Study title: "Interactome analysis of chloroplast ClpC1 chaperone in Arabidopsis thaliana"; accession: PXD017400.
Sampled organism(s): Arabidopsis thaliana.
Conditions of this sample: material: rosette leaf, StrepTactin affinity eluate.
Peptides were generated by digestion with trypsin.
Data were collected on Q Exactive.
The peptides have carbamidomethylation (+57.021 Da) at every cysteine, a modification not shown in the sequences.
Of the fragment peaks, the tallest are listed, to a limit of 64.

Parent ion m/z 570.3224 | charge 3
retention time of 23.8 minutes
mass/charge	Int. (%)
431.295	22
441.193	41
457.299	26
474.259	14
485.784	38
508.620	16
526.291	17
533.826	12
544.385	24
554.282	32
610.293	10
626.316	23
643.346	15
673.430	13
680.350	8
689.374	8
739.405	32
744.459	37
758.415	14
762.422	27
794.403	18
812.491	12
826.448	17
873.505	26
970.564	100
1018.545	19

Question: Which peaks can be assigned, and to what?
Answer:
* 431.30 = y(4)
* 544.39 = y(5) +I
* 673.43 = y(6) +E
* 744.46 = y(7) +A
* 873.51 = y(8) +E
* 970.56 = y(9) +P
* 485.78 = y(9)^2+
* 762.42 = y(14)^2+
* 508.62 = y(14)^3+
* 626.32 = b(6)
* 739.41 = b(7) +L
* 554.28 = PEVDL internal

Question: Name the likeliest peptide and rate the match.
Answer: GKPEVDLPEAEIGKVK
Reliability: 99%